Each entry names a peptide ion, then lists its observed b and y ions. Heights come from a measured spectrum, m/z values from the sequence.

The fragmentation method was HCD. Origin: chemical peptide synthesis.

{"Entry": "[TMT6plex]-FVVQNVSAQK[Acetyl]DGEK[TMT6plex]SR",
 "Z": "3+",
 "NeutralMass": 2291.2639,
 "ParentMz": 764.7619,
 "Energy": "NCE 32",
 "mz": [175.119, 262.151, 310.208, 377.239, 403.240, 460.754, 476.307, 545.806, 575.375, 609.836, 619.409, 645.354, 688.870, 703.434, 738.404, 795.426, 805.473, 817.477, 859.455, 908.989, 916.545, 920.500, 958.524, 1003.577, 1059.583, 1074.615, 1090.605, 1202.673, 1376.733, 1487.806],
 "int": [9.0, 3.0, 10.0, 18.0, 100.0, 7.0, 25.0, 3.0, 19.0, 2.0, 2.0, 4.0, 9.0, 17.0, 5.0, 8.0, 18.0, 17.0, 10.0, 12.0, 12.0, 8.0, 11.0, 5.0, 6.0, 5.0, 8.0, 4.0, 9.0, 7.0],
 "annotation": ["y(1)+", "y(2)+", "y(3)++", "b(1)+", "y(5)++", "y(6)++", "b(2)+", "y(7)++", "b(3)+", "y(8)++", "y(3)+", "y(9)++", "y(10)++", "b(4)+", "y(11)++", "y(12)++", "y(5)+", "b(5)+", "y(13)++", "y(14)++", "b(6)+", "y(6)+", "y(15)++", "b(7)+", "b(15)++", "b(8)+", "y(7)+", "b(9)+", "y(10)+", "b(11)+"]}

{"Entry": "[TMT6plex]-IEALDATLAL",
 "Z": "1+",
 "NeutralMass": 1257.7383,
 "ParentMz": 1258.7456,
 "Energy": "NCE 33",
 "mz": [343.254, 472.297, 543.334, 656.418, 771.445, 842.482, 943.530, 1056.614, 1127.651],
 "int": [18.0, 35.0, 38.0, 30.0, 100.0, 46.0, 55.0, 24.0, 27.0],
 "annotation": ["b(1)+", "b(2)+", "b(3)+", "b(4)+", "b(5)+", "b(6)+", "b(7)+", "b(8)+", "b(9)+"]}

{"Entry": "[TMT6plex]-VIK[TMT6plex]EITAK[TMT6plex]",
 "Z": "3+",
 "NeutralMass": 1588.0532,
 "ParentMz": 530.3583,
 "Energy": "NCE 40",
 "mz": [329.239, 376.276, 400.294, 442.323, 447.313, 464.815, 521.357, 548.361, 571.881, 574.376, 607.400, 630.918, 661.445, 790.487, 928.623, 1260.829],
 "int": [38.0, 100.0, 8.0, 19.0, 27.0, 49.0, 15.0, 42.0, 16.0, 23.0, 9.0, 36.0, 21.0, 25.0, 5.0, 3.0],
 "annotation": ["b(1)+", "y(1)+", "b(3)++", "b(2)+", "y(2)+", "b(4)++", "b(5)++", "y(3)+", "b(6)++", "y(6)++", "b(7)++", "y(7)++", "y(4)+", "y(5)+", "b(4)+", "y(7)+"]}

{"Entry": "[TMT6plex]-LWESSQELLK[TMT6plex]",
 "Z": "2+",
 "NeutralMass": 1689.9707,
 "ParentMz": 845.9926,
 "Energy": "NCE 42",
 "mz": [343.254, 376.276, 489.360, 529.334, 602.444, 658.376, 731.486, 745.408, 832.440, 859.545, 946.577, 960.499, 1033.609, 1089.541, 1162.652, 1202.625, 1348.731],
 "int": [100.0, 74.0, 19.0, 16.0, 10.0, 19.0, 6.0, 8.0, 6.0, 2.0, 2.0, 6.0, 4.0, 10.0, 1.0, 4.0, 2.0],
 "annotation": ["b(1)+", "y(1)+", "y(2)+", "b(2)+", "y(3)+", "b(3)+", "y(4)+", "b(4)+", "b(5)+", "y(5)+", "y(6)+", "b(6)+", "y(7)+", "b(7)+", "y(8)+", "b(8)+", "y(9)+"]}

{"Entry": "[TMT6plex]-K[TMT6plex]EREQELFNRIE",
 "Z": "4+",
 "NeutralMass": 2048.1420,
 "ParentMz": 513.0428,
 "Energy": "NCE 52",
 "mz": [148.060, 209.126, 261.145, 291.529, 294.218, 334.543, 358.739, 377.229, 417.246, 420.243, 436.790, 457.938, 501.311, 531.289, 544.975, 565.340, 587.428, 629.861, 678.357, 686.403, 716.471, 791.441, 920.484, 1048.542],
 "int": [69.5, 3.2, 11.6, 31.6, 58.9, 20.0, 100.0, 24.2, 30.5, 70.5, 10.5, 8.4, 100.0, 81.1, 4.2, 23.2, 11.6, 57.9, 73.7, 6.3, 6.3, 29.5, 11.6, 5.3],
 "annotation": ["y(1)+", "y(3)++", "y(2)+", "b(3)+++", "b(1)++", "b(4)+++", "b(2)++", "b(5)+++", "y(3)+", "b(6)+++", "b(3)++", "b(7)+++", "b(4)++", "y(4)+", "b(9)+++", "b(5)++", "b(1)+", "b(6)++", "y(5)+", "b(7)++", "b(2)+", "y(6)+", "y(7)+", "y(8)+"]}

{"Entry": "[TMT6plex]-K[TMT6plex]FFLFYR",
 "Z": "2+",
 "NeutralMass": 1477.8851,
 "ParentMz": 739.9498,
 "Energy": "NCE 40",
 "mz": [175.119, 338.182, 485.251, 497.828, 571.362, 587.428, 598.335, 652.894, 734.497, 745.403, 881.565, 892.472, 994.649, 1141.717],
 "int": [100.0, 15.0, 15.0, 71.0, 33.0, 38.0, 9.0, 10.0, 22.0, 10.0, 37.0, 19.0, 32.0, 13.0],
 "annotation": ["y(1)+", "y(2)+", "y(3)+", "b(4)++", "b(5)++", "b(1)+", "y(4)+", "b(6)++", "b(2)+", "y(5)+", "b(3)+", "y(6)+", "b(4)+", "b(5)+"]}

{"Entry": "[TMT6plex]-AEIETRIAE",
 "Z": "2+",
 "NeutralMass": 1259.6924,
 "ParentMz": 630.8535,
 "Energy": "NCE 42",
 "mz": [148.060, 219.098, 301.207, 430.250, 465.266, 488.283, 543.334, 589.330, 672.377, 718.373, 773.424, 831.457, 960.500],
 "int": [4.0, 4.0, 37.0, 100.0, 37.0, 8.0, 74.0, 69.0, 98.0, 19.0, 21.0, 20.0, 12.0],
 "annotation": ["y(1)+", "y(2)+", "b(1)+", "b(2)+", "b(6)++", "y(4)+", "b(3)+", "y(5)+", "b(4)+", "y(6)+", "b(5)+", "y(7)+", "y(8)+"]}

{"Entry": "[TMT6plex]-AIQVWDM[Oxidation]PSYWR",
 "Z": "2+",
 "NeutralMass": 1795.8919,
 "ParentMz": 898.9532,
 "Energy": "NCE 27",
 "mz": [175.119, 301.207, 414.291, 542.350, 641.418, 708.346, 855.382, 942.525],
 "int": [14.3, 28.6, 28.6, 28.6, 28.6, 14.3, 57.1, 100.0],
 "annotation": ["y(1)+", "b(1)+", "b(2)+", "b(3)+", "b(4)+", "y(5)+", "y(6)+", "b(6)+"]}